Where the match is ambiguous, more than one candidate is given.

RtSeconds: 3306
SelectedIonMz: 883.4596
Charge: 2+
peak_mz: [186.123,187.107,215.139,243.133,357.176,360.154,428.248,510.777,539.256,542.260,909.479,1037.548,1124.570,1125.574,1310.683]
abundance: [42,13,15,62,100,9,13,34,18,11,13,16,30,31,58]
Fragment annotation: 187.107 (y2), 215.139 (a2), 243.133 (b2), 357.176 (b3), 360.154 (internal PFD), 539.256 (y5), 1310.683 (y12)
Proposed sequence: IENVPFDVTVLHQSPA
Match confidence: 90%
PTMs: none | Calculated mass: 1764.9046 Da | Error: -0.0 ppm | Share of listed intensity explained: 59% | Bond coverage: 5 of 15 | Specificity: one end was not made by the enzyme

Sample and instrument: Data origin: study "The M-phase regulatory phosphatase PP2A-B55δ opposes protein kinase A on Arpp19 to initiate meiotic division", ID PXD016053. Sampled organism(s): Xenopus laevis. Proteolysis: trypsin. Instrument of acquisition: Q Exactive Plus.